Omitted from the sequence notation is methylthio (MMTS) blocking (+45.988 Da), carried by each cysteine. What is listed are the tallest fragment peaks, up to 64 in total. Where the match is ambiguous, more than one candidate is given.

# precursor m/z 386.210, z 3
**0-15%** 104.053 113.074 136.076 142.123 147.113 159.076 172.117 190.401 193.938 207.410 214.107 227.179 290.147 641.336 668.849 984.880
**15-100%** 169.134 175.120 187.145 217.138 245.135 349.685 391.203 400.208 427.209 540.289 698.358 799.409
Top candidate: LMITGTIHDR
Estimated probability: 0.99
Alternatives: none
PTMs: none; Monoisotopic mass: 1155.6070 Da; Share of listed intensity explained: 64%; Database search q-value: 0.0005; From protein: V-type proton ATPase subunit d (VMA6, P32366); Protein positions: 109-118; Taxon: Saccharomyces cerevisiae; Measured neutral mass: 1155.608 Da; Termini: one end was not made by the enzyme
Ion assignments: immonium M (104.05), int. TG (159.08), y1 (175.12), y3++ (214.11), a2 (217.14), b2 (245.14), y2 (290.15), y6++ (349.69), y7-H2O++ (391.20), y7++ (400.21), y3 (427.21), y4 (540.29), y5 (641.34), y6 (698.36), y7 (799.41)

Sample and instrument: Sampled organism(s): Saccharomyces cerevisiae. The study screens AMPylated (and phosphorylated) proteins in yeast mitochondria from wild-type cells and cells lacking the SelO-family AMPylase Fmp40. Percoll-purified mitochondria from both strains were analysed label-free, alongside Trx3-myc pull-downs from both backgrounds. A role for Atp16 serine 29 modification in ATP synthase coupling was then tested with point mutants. Recorded for this sample: material: mitochondria; method: Orbitrap Exploris 480, DDA positive mode. Digestion: trypsin.